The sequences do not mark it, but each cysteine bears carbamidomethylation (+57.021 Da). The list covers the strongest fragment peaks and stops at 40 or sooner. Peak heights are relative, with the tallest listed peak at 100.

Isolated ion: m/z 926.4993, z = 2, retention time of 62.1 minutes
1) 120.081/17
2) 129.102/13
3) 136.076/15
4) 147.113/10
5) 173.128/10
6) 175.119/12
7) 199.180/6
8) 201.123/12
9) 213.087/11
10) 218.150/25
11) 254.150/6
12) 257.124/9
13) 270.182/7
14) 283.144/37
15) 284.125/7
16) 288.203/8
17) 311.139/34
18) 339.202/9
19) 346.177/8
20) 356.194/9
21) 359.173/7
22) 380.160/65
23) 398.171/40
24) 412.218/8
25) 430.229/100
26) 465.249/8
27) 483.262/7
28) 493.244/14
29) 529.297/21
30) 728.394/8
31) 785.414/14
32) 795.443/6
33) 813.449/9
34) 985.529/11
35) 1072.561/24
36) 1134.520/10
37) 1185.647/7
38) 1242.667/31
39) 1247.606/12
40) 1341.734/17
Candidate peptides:
* FYSIVGLSSLGAQVPDAK	0.99
Elemental formula: C85H134N20O26; Theoretical neutral mass: 1850.9778 Da; Intensity explained: 83%; Cleavages seen: 13 of 17; Organism: Homo sapiens; Precursor neutral mass: 1850.984 Da; Order taken from the database: F1-Y2, S9-L10, A12-Q13, P15-D16
Ion assignments:
ion	m/z
Imm-F	120.08
y1-H2O	129.10
Imm-Y	136.08
y1	147.11
y2-NH3	201.12
internal PD	213.09
y2	218.15
internal GAQ	257.12
internal IVG	270.18
a2	283.14
internal PDA	284.13
b2	311.14
internal GAQV	356.19
b3-H2O	380.16
b3	398.17
y4-H2O	412.22
y4	430.23
b4-H2O	493.24
y5	529.30
y7	728.39
y8	785.41
y10	985.53
y11	1072.56
y12	1185.65
y13	1242.67
y14	1341.73

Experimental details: Sample from Homo sapiens. Experimental condition: clinical group: histologically normal; time: adult; material: monocytes; extract: basic reversed-phase peptide fractionation; method: basic reversed-phase fractionation, LTQ Orbitrap Elite; fraction: 06. Fragmentation mode: HCD.